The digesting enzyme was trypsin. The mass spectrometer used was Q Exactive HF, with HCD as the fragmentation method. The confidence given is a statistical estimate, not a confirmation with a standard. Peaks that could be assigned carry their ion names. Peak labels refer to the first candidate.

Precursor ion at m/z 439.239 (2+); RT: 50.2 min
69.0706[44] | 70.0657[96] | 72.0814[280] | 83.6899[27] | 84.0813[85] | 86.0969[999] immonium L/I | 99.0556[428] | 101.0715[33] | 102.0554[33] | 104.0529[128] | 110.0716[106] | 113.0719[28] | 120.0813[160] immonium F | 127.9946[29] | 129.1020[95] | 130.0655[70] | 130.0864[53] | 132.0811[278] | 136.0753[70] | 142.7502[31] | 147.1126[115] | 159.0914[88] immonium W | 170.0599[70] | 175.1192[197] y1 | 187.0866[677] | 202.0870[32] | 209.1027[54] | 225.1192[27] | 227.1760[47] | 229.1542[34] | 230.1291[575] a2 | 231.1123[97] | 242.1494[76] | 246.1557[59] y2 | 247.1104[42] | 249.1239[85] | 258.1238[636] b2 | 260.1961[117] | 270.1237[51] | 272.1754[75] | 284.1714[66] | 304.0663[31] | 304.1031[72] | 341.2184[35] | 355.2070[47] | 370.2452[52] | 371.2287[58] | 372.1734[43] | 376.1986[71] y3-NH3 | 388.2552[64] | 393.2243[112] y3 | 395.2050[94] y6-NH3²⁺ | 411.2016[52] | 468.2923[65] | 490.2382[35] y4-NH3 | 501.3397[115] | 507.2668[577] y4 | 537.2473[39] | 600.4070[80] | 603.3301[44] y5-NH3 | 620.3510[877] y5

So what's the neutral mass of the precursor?
Neutral mass = 2 × (m/z − 1.00728) = 876.463 Da.

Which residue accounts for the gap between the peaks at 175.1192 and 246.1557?
For a gap of 71.0365, the match is alanine (A), with residue mass 71.0371.

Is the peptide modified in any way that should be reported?
No, there is none to report.

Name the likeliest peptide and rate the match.
AWINFAR (99%)